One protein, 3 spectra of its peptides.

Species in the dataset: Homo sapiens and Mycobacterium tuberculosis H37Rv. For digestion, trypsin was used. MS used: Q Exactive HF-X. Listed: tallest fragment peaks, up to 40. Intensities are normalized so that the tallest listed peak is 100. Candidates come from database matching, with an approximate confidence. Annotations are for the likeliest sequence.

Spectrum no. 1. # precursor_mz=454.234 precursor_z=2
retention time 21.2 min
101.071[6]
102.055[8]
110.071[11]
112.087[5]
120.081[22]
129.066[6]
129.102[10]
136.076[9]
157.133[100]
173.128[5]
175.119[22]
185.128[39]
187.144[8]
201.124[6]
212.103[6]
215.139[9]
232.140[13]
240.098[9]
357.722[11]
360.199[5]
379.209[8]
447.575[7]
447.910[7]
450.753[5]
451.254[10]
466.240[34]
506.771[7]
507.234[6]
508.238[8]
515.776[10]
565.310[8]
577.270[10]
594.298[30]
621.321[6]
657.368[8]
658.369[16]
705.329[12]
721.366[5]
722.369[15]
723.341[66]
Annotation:
175.119,y1
232.140,y2
379.209,y3
466.240,y4
594.298,y5
723.341,y6
185.128,b2
577.270,y5-NH3
705.329,y6-H2O
157.133,a2
101.071,imm. Q
102.055,imm. E
112.087,imm. R-NH3
120.081,imm. F
Candidate peptides:
* ALEQSFGR: 99%

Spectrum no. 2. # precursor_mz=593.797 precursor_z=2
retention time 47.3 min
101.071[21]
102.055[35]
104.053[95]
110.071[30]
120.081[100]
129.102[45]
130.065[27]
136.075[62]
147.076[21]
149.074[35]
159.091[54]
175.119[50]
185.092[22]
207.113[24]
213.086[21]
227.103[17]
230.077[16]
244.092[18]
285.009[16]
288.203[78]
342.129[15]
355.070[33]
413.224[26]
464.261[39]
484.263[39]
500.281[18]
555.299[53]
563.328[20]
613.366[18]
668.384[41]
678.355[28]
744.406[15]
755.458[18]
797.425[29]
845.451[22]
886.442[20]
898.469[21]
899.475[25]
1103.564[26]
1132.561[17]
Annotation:
175.119,y1
288.203,y2
500.281,y4
613.366,y5
744.406,y6
845.451,y7
213.086,b2
342.129,b3
185.092,a2
102.055,imm. E
104.053,imm. M
Candidate peptides:
* DPETMIPDIR: 90%
Apparently also in the isolation window: MQDNWGFTELAAHTR (3+, m/z 592.94): y3 413.224, y4 484.263, y5 555.299, y6 668.384, y7 797.425, y8 898.469

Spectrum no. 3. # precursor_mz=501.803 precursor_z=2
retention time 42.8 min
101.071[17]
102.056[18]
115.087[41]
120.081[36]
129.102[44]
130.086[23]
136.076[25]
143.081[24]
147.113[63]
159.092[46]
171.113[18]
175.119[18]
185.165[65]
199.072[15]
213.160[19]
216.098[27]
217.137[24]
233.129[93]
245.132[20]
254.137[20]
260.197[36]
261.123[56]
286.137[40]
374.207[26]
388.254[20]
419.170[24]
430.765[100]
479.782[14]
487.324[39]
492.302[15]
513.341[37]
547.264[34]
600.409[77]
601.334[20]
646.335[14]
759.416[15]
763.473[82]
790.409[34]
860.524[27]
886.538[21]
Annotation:
147.113,y1
260.197,y2
388.254,y4
487.324,y5
600.409,y6
763.473,y7
860.524,y8
430.765,y8^2+
143.081,b2
129.102,y1-H2O
130.086,y1-NH3
115.087,a2
185.165,int. LV-CO
213.160,int. LV
233.129,int. PY-CO
261.123,int. PY
374.207,int. PYL
601.334,int. PYLVGA
136.076,imm. Y
Candidate peptides:
* AAPYLVGALK: 99%

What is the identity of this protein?
Possible Mce-family lipoprotein LprK (Mce-family lipoprotein Mce1E) (lprK, O07417, Mycobacterium tuberculosis).

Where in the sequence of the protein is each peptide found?
AAPYLVGALK (293-302), ALEQSFGR (352-359), DPETMIPDIR (360-369).

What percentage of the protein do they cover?
They cover 7% of the protein, 28 of its 390 residues.